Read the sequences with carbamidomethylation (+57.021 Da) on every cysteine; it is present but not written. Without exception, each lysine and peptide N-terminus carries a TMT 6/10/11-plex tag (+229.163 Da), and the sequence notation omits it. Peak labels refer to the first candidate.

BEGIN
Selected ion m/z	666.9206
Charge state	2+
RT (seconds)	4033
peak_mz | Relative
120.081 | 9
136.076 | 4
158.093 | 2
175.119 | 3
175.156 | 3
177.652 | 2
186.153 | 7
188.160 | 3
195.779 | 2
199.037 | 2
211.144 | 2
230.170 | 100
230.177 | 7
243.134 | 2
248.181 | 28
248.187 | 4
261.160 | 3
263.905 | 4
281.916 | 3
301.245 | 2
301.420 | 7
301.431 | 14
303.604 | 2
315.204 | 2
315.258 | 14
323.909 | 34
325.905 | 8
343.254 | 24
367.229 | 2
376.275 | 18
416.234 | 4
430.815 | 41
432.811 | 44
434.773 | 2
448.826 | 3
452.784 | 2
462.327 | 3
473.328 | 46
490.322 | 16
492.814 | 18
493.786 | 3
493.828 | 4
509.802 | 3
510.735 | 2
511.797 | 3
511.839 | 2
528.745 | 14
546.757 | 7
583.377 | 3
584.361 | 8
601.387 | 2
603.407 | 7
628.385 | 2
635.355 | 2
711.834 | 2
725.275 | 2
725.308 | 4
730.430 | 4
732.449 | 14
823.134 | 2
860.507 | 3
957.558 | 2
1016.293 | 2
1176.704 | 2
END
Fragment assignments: 120.081 [Imm-F], 230.170 [whole tag], 315.258 [a_1], 343.254 [b_1], 376.275 [y_1], 462.327 [a_2], 473.328 [y_2], 490.322 [b_2], 583.377 [y_3-H2O], 584.361 [y_3-NH3], 601.387 [y_3], 603.407 [b_3], 730.430 [y_4], 732.449 [b_4], 860.507 [b_5], 957.558 [b_6]
Match: IFLEQPK - secure
Monoisotopic mass: 1331.8219 Da | Explained intensity: 45% | Bond coverage: 6 of 6 | Source protein: Centrosome-associated protein ALMS1 (Alms1, Q8K4E0) | Location: 2059-2065 | Taxon: Mus musculus

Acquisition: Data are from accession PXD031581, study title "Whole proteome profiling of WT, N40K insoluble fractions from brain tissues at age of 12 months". The sample material stems from Mus musculus. The sample: run type: fraction series; material: hippocampus; time: 12 months of age; extract: RIPA-insoluble fraction (8 M urea, 2% SDS); tmt mix: wild type and N40K transgenic; fraction: 29. Proteins were proteolysed with trypsin. The peptide ions were fragmented by HCD; the mass spectrometer was Q Exactive HF.